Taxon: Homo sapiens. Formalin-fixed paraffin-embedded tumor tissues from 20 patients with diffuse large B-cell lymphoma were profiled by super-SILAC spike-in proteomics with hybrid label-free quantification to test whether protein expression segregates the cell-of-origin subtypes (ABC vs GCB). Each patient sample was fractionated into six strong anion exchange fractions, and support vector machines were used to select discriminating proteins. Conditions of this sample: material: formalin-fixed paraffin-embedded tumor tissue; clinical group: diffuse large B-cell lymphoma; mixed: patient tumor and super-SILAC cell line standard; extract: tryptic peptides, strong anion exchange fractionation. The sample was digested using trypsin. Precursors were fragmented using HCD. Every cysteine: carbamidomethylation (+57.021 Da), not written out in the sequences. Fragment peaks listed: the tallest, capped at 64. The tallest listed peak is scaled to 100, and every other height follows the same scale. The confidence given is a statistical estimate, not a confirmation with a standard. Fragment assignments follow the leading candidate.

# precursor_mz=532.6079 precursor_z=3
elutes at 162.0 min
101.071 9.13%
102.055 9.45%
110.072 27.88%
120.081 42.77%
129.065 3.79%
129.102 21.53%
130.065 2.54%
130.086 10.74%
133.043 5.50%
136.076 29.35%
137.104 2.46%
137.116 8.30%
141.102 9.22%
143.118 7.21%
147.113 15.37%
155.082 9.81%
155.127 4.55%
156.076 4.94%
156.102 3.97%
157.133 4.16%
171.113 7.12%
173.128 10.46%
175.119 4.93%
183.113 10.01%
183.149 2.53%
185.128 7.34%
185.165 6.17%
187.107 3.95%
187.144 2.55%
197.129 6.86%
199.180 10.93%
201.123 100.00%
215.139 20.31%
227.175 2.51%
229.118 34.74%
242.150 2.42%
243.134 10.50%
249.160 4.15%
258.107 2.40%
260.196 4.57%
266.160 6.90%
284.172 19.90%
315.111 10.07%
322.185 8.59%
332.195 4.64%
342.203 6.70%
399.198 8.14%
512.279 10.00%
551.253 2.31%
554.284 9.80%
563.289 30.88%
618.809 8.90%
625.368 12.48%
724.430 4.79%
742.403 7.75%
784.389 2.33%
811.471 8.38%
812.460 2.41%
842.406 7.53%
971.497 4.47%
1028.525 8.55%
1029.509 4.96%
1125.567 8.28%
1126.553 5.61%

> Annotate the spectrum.
y1 +K at 147.113, y2 +H at 284.172, y3 +N(deam) at 399.198, y4 +L at 512.279, y5 +L at 625.368, y6 +V at 724.430, y7 +S at 811.471, y8 +C at 971.497, y9 +G at 1028.525, y10 +P at 1125.567, y10(2+) at 563.289, b2 +DL at 229.118, b3 +L at 342.203, y1-H2O at 129.102, y1-NH3 at 130.086, y2-H2O at 266.160, y10-H2O(2+) at 554.284, y11-H2O(2+) at 618.809, a2 at 201.123, int(PG) at 155.082, int(SV) at 187.107, int(LL-CO) at 199.180, int(LE-CO) at 215.139, int(LL) at 227.175, int(LE) at 243.134, int(PGC) at 315.111, immonium E at 102.055, immonium H at 110.072, immonium C(cam) at 133.043

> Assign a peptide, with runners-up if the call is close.
* DLLEPGCSVLLN(deam)HK [secure, 99%]

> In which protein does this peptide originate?
26S proteasome regulatory subunit 4 (PSMC1, P62191), residues 142 to 155.